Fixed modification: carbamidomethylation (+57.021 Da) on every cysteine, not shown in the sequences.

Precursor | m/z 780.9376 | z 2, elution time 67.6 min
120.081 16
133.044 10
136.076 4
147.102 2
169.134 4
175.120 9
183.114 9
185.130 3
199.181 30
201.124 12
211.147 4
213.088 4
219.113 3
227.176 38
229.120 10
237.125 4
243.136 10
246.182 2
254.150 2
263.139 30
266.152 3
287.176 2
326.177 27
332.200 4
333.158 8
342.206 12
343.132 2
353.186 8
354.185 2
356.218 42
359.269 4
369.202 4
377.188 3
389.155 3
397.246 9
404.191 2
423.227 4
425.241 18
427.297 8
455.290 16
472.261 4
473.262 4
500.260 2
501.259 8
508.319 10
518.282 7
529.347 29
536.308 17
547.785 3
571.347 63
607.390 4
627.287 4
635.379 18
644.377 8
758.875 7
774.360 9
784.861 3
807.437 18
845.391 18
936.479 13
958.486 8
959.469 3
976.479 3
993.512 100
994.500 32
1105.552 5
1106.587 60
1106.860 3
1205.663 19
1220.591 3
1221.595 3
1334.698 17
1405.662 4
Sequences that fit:
#1 LLEVIGEYDGLAIR (prob. 99%)
Modifications: none
Chemical formula: C71H117N17O22
Theoretical neutral mass: 1559.8559 Da
Intensity explained: 49%
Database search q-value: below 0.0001
Species: Brucella abortus
Neutral mass: 1559.861 Da
Residues whose order the peaks leave open: G10-I13
Interpreted peaks:
  136.076 immonium Y
  175.120 y1
  185.130 int. LA
  199.181 a2
  227.176 b2
  243.136 int. LE
  342.206 int. LEV
  356.218 b3
  455.290 b4
  529.347 y5
  607.390 b6-H2O
  644.377 y6
  807.437 y7
  936.479 y8
  976.479 y9-NH3
  993.512 y9
  1106.587 y10
  1205.663 y11
  1334.698 y12
Probably co-isolated: LDCPVSVYGQDFLAFEEHGR (3+, m/z 780.37): b2 229.120, y3 369.202, y5 627.287, y6 774.360, y7 845.391, y9 1105.552, y12 1405.662

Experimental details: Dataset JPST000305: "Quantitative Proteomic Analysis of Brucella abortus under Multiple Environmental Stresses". The material is from Brucella abortus. The sample: strain: 104-M; material: cells. Peptides were produced with trypsin as the protease. The peptides were measured on Q Exactive.